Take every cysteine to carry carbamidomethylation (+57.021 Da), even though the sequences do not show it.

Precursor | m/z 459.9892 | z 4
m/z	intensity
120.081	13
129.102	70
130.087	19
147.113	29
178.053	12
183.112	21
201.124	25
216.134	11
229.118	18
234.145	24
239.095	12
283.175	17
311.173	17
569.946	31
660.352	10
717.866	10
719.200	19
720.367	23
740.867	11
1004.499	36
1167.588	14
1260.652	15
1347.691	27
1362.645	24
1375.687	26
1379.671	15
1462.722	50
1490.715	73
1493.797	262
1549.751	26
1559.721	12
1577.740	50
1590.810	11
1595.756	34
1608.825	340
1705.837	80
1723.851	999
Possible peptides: {"LDDGRIYQRPFGGQSK": "high"}
Modifications: none | Chemical formula: C80H125N25O25 | Theoretical neutral mass: 1835.9278 Da | Error: -0.1 ppm | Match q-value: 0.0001 | Protein's organism: Escherichia coli | Neutral mass: 1835.928 Da | Stretches of unproven order: G4-I6, Y7-R9, P10-Q14
Assigned peaks: {"120.081": "Imm-F", "129.102": "y1-H2O", "130.087": "y1-NH3", "147.113": "y1", "201.124": "a2", "216.134": "y2-H2O", "229.118": "b2", "234.145": "y2", "720.367": "y7", "1167.588": "y10", "1493.797": "y13", "1590.810": "y14-H2O", "1608.825": "y14", "1705.837": "y15-H2O", "1723.851": "y15"}

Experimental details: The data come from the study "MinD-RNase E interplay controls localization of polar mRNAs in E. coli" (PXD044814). The sample comes from Escherichia coli. Sample details: strain: chi1488 (minicell-producing); material: minicells (cell poles); extract: anti-GFP pull-down of MS2-GFP-bound RNA, on-bead tryptic digest. Protein digestion was performed with trypsin. Run on Q Exactive Plus. Multiply charged fragments may be listed at their singly charged m/z, since the data were charge-deconvoluted.